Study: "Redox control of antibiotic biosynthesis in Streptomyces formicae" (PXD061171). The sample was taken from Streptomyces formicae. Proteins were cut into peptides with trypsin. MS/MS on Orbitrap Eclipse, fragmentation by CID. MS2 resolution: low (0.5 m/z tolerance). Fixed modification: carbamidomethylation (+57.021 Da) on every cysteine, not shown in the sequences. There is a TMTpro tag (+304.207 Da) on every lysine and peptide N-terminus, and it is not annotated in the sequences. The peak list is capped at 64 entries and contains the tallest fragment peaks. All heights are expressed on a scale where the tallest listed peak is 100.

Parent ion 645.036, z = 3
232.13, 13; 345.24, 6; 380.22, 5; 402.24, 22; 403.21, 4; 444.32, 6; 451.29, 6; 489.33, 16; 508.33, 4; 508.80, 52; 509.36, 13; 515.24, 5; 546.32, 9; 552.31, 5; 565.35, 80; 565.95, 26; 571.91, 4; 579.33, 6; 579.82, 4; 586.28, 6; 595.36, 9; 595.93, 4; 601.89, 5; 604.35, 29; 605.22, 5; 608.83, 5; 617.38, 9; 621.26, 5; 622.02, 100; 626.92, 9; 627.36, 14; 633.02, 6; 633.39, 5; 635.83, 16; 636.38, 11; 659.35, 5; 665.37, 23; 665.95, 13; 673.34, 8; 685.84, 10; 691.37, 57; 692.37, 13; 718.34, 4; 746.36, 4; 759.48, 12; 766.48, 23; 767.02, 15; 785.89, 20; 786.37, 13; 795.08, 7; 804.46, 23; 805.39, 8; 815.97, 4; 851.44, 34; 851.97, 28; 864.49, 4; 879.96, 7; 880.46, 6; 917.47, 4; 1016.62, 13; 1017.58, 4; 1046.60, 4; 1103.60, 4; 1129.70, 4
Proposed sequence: LLDIQELLSDSGIGR, 99%
Molecular formula: C78[13C]7H146N20[15N]2O28
Observed mass: 1932.086 Da
Residues whose order the peaks leave open: L1-I4
Ions assigned: 232.13 (y2+) | 345.24 (y3+) | 402.24 (y4+) | 403.21 (y4+ iso1) | 489.33 (y5+) | 508.80 (b6++) | 565.35 (b7++) | 586.28 (y6-H2O+) | 604.35 (y6+) | 605.22 (y6+ iso1) | 622.02 (b8++) | 635.83 (y12-NH3++ or y12-H2O++) | 665.37 (b9++) | 673.34 (y7-H2O+) | 691.37 (y7+) | 692.37 (y7+ iso1) | 759.48 (b4+) | 766.48 (b11++) | 785.89 (b12-H2O++) | 795.08 (b12++) | 804.46 (y8+) | 805.39 (y8+ iso1) | 851.44 (b13++) | 879.96 (b14++) | 917.47 (y9+) | 1016.62 (b6+) | 1017.58 (b6+ iso1) | 1046.60 (y10+) | 1129.70 (b7+)